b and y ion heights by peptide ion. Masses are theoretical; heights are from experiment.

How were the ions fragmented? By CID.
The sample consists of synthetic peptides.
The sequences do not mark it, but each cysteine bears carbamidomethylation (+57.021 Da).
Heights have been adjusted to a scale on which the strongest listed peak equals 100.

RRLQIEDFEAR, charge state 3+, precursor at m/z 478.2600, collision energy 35
157.108	1	b2^2+
175.119	6	y1
188.103	1	y3^2+
213.650	1	b3^2+
246.156	54	y2
261.637	1	y4^2+
277.680	2	b4^2+
313.210	1	b2
319.151	1	y5^2+
334.222	1	b5^2+
375.199	3	y3
383.672	1	y6^2+
398.743	10	b6^2+
426.294	2	b3
440.214	1	y7^2+
456.257	90	b7^2+
504.243	1	y8^2+
522.267	21	y4
529.791	12	b8^2+
554.352	1	b4
594.312	100	b9^2+
629.831	13	b10^2+
637.294	9	y5
638.836	6	y10^2+
667.436	1	b5
766.337	4	y6
796.479	1	b6
879.421	1	y7
911.506	1	b7
1007.479	1	y8
1058.574	1	b8
1120.563	1	y9
1187.617	1	b9
1258.654	1	b10

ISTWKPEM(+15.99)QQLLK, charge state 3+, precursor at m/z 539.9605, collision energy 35
187.144	1	y3^2+
201.123	7	b2
251.173	1	y4^2+
260.197	1	y2
302.171	1	b3
315.203	1	y5^2+
357.203	1	b6^2+
373.281	1	y3
388.720	1	y6^2+
421.724	1	b7^2+
453.242	4	y7^2+
488.250	1	b4
495.242	1	b8^2+
501.340	1	y4
501.768	1	y8^2+
559.271	1	b9^2+
565.816	5	y9^2+
616.345	1	b5
623.300	1	b10^2+
629.398	1	y5
658.855	14	y10^2+
679.842	1	b11^2+
709.379	100	y11^2+
713.398	1	b6
752.895	46	y12^2+
776.433	1	y6
842.441	1	b7
905.476	1	y7
1002.529	1	y8
1117.535	1	b9

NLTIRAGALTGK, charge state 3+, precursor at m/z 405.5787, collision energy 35
147.113	1	y1
153.095	1	y3^2+
204.134	1	y2
209.637	1	y4^2+
228.134	11	b2
245.155	1	y5^2+
273.666	1	y6^2+
299.687	1	b5^2+
305.182	1	y3
309.184	1	y7^2+
329.182	1	b3
335.206	1	b6^2+
363.716	1	b7^2+
387.235	3	y8^2+
418.266	1	y4
442.266	1	b4
443.777	7	y9^2+
455.777	1	b9^2+
489.303	1	y5
494.301	100	y10^2+
506.301	1	b10^2+
534.812	1	b11^2+
546.325	2	y6
550.843	3	y11^2+
598.367	1	b5
617.362	1	y7
797.463	1	b8

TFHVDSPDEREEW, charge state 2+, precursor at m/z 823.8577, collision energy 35
249.123	1	b2
334.140	5	y2
344.158	1	b6^2+
386.182	39	b3
432.180	1	y6^2+
450.198	1	b8^2+
463.182	1	y3
485.251	21	b4
524.223	1	y8^2+
592.770	2	b10^2+
600.278	35	b5
619.283	8	y4
631.270	2	y10^2+
657.291	7	b11^2+
687.310	21	b6
699.800	100	y11^2+
721.813	69	b12^2+
748.326	50	y5
773.334	9	y12^2+
784.362	7	b7
863.353	3	y6
899.389	25	b8
960.406	37	y7
1028.432	4	b9
1047.438	74	y8
1162.465	87	y9
1184.533	5	b10
1261.533	41	y10
1313.576	3	b11
1398.592	5	y11
1442.618	2	b12

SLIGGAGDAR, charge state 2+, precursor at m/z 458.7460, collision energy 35
175.119	14	y1
201.123	35	b2
245.124	1	y5^2+
246.156	11	y2
302.146	1	y7^2+
314.207	24	b3
358.688	87	y8^2+
361.183	3	y3
371.229	11	b4
415.230	3	y9^2+
418.204	21	y4
428.250	4	b5
489.242	10	y5
499.287	11	b6
546.263	25	y6
556.309	2	b7
603.284	100	y7
671.336	8	b8
716.369	69	y8
742.373	1	b9
829.453	1	y9

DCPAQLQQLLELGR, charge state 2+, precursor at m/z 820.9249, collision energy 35
232.140	1	y2
276.065	2	b2
345.224	7	y3
373.118	1	b3
444.155	2	b4
474.267	14	y4
535.322	1	y9^2+
572.213	3	b5
587.351	8	y5
599.351	1	y10^2+
634.870	1	y11^2+
683.396	100	y12^2+
685.297	10	b6
700.435	6	y6
763.411	5	y13^2+
813.356	1	b7
828.494	7	y7
941.415	3	b8
956.552	15	y8
1054.499	6	b9
1069.636	14	y9
1167.583	10	b10
1197.695	7	y10
1268.732	1	y11
1296.625	6	b11
1365.785	8	y12
1409.709	7	b12
1466.731	1	b13

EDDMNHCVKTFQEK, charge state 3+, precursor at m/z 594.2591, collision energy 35
245.077	1	b2
276.145	2	y4^2+
276.155	2	y2
360.104	1	b3
404.214	1	y3
440.250	1	y7^2+
451.642	1	b7^2+
491.144	1	b4
501.176	6	b8^2+
520.266	7	y8^2+
551.282	11	y4
565.224	2	b9^2+
588.795	100	y9^2+
605.187	1	b5
615.748	3	b10^2+
645.817	6	y10^2+
652.330	4	y5
689.282	2	b11^2+
711.337	4	y11^2+
742.246	2	b6
753.311	3	b12^2+
768.850	7	y12^2+
780.425	2	y6
817.832	3	b13^2+
826.364	4	y13^2+
879.493	1	y7
902.277	1	b7
1001.345	1	b8
1039.524	1	y8
1129.440	1	b9
1176.583	1	y9
1230.488	1	b10
1290.626	1	y10

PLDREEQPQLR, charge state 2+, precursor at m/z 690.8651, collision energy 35
211.144	1	b2
288.203	2	y2
306.161	1	b5^2+
321.190	1	y5^2+
326.171	3	b3
416.262	1	y3
434.712	2	b7^2+
450.233	1	y7^2+
482.272	7	b4
483.238	3	b8^2+
513.314	24	y4
528.283	100	y8^2+
547.267	5	b9^2+
585.797	9	y9^2+
603.809	4	b10^2+
611.315	9	b5
641.373	39	y5
642.339	15	y10^2+
740.357	39	b6
770.416	15	y6
868.416	36	b7
899.458	18	y7
965.469	1	b8
1055.559	1	y8
1093.527	8	b9
1170.586	1	y9
1206.611	14	b10
1283.670	1	y10

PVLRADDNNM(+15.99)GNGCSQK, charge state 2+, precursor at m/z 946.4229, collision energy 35
275.171	2	y2
310.213	1	b3
362.203	9	y3
441.227	1	b8^2+
449.181	1	y8^2+
466.314	8	b4
522.234	3	y4
537.351	3	b5
579.255	12	y5
652.378	49	b6
693.298	3	y6
713.770	1	y13^2+
750.320	10	y7
765.825	1	b14^2+
767.405	100	b7
809.341	2	b15^2+
848.362	8	y15^2+
873.370	7	b16^2+
881.448	7	b8
897.355	16	y8
995.490	15	b9
1011.398	3	y9
1125.441	63	y10
1142.526	10	b10
1199.547	2	b11
1240.468	27	y11
1313.590	7	b12
1355.495	3	y12
1370.612	1	b13
1426.532	2	y13
1530.642	5	b14
1617.674	3	b15

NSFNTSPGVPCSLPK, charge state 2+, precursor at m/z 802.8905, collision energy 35
244.166	3	y2
349.151	3	b3
357.250	1	y3
429.231	1	y8^2+
444.282	1	y4
463.194	3	b4
521.273	1	y10^2+
564.241	6	b5
604.312	1	y5
628.819	1	y12^2+
651.273	12	b6
701.365	100	y6
702.353	33	y13^2+
745.869	3	y14^2+
748.326	1	b7
857.455	2	y8
904.416	38	b9
954.508	75	y9
1001.469	1	b10
1041.540	20	y10
1142.587	9	y11
1161.499	1	b11
1248.531	1	b12
1256.630	7	y12
1361.615	10	b13
1403.699	1	y13
1458.668	1	b14

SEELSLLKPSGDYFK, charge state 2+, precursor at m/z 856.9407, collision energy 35
294.181	3	y2
346.124	6	b3
407.193	1	y7^2+
457.245	13	y3
459.209	5	b4
471.240	1	y8^2+
499.282	1	b9^2+
546.241	3	b5
571.309	1	b11^2+
572.271	2	y4
584.324	1	y10^2+
627.840	6	y11^2+
629.293	2	y5
659.325	8	b6
684.382	12	y12^2+
710.354	1	b13^2+
716.325	3	y6
748.903	18	y13^2+
772.409	10	b7
783.888	1	b14^2+
813.378	100	y7
813.425	100	y14^2+
900.504	1	b8
941.473	49	y8
997.556	1	b9
1054.557	34	y9
1084.589	1	b10
1141.610	1	b11
1167.641	13	y10
1254.673	17	y11
1256.637	20	b12
1367.757	2	y12
1419.700	5	b13
1496.800	1	y13
1566.769	6	b14

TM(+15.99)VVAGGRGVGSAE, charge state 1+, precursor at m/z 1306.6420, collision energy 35
447.227	2	b4
518.264	3	b5
519.241	6	y6
575.286	4	b6
632.307	1	b7
675.342	15	y7
732.363	6	y8
788.408	77	b8
789.385	47	y9
845.430	20	b9
860.422	28	y10
944.498	16	b10
959.490	32	y11
1001.520	10	b11
1058.559	81	y12
1088.552	14	b12
1159.589	100	b13
1205.594	8	y13

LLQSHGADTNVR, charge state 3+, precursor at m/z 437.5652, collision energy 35
175.119	1	y1
227.175	12	b2
245.143	1	y4^2+
274.187	1	y2
290.166	1	b5^2+
302.656	1	y5^2+
318.677	1	b6^2+
338.175	1	y6^2+
354.195	2	b7^2+
355.234	2	b3
366.685	1	y7^2+
388.230	1	y3
411.709	2	b8^2+
435.215	1	y8^2+
442.266	1	b4
462.233	1	b9^2+
478.731	7	y9^2+
489.278	3	y4
519.254	1	b10^2+
542.760	100	y10^2+
568.788	1	b11^2+
579.325	1	b5
599.302	22	y11^2+
604.305	3	y5
636.346	1	b6
675.342	1	y6
707.383	1	b7
732.363	2	y7
822.410	1	b8
869.422	1	y8
923.458	1	b9
956.454	1	y9
1037.501	1	b10

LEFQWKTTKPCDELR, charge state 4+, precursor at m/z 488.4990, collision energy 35
175.119	1	y1
209.126	1	y3^2+
243.134	6	b2
266.640	1	y4^2+
288.203	1	y2
306.488	1	y7^3+
346.655	1	y5^2+
388.213	1	b9^3+
390.202	1	b3
395.182	2	y6^2+
416.552	1	y10^3+
416.721	1	b6^2+
417.246	1	y3
420.564	1	b10^3+
459.229	1	y7^2+
467.245	1	b7^2+
509.753	1	y8^2+
512.250	1	b12^3+
517.769	1	b8^2+
518.261	1	b4
521.265	1	y12^3+
532.273	1	y4
555.264	1	b13^3+
560.277	3	y9^2+
570.287	100	y13^3+
592.959	1	b14^3+
624.324	2	y10^2+
630.343	1	b10^2+
692.303	1	y5
704.340	1	b5
710.358	1	b11^2+
717.364	2	y11^2+
767.872	1	b12^2+
781.393	1	y12^2+
789.356	1	y6
832.393	1	b13^2+
832.435	1	b6
919.449	1	y14^2+
933.483	1	b7
1018.499	1	y8
1119.546	1	y9
1259.678	1	b10